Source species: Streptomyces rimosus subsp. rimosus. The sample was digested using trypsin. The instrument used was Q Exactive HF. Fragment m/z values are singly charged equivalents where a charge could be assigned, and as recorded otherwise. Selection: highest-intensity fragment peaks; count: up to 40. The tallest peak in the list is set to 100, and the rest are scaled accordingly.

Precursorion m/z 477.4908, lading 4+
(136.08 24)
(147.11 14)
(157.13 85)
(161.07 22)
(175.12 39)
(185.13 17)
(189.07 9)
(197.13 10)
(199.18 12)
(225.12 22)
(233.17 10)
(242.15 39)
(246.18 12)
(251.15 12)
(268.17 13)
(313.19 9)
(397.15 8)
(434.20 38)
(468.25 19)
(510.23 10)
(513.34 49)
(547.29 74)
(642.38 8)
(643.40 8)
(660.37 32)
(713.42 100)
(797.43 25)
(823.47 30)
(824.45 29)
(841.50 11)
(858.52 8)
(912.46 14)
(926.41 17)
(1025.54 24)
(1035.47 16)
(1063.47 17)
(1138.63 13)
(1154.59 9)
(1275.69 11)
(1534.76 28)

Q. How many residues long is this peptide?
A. 18 amino acid residues.

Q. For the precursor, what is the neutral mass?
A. 1905.934 Da, i.e. (m/z − 1.00728) × 4.

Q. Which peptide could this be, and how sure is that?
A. AIGMGSDHLLDHLLSGDR (confidence 99%)

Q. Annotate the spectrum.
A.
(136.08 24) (unknown)
(147.11 14) (unknown)
(157.13 85) (a2)
(161.07 22) (int GM-28)
(175.12 39) (y1)
(185.13 17) (b2)
(189.07 9) (int GM)
(197.13 10) (unknown)
(199.18 12) (unknown)
(225.12 22) (unknown)
(233.17 10) (unknown)
(242.15 39) (b3)
(246.18 12) (unknown)
(251.15 12) (int HL)
(268.17 13) (unknown)
(313.19 9) (unknown)
(397.15 8) (int GSDH)
(434.20 38) (y4)
(468.25 19) (unknown)
(510.23 10) (unknown)
(513.34 49) (unknown)
(547.29 74) (y5)
(642.38 8) (unknown)
(643.40 8) (unknown)
(660.37 32) (y6)
(713.42 100) (unknown)
(797.43 25) (y7)
(823.47 30) (unknown)
(824.45 29) (unknown)
(841.50 11) (unknown)
(858.52 8) (unknown)
(912.46 14) (y8)
(926.41 17) (unknown)
(1025.54 24) (y9)
(1035.47 16) (unknown)
(1063.47 17) (unknown)
(1138.63 13) (y10)
(1154.59 9) (unknown)
(1275.69 11) (y11)
(1534.76 28) (y14)

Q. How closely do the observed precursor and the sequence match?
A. The calculated m/z equals 477.4915; accordingly, the error equals -1.4 ppm.

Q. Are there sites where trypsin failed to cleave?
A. No site was missed.

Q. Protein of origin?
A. Phosphoglycolate phosphatase (gph1, A0ABY3YVZ8), residues 45 to 62.

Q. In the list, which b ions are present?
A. b2 and b3.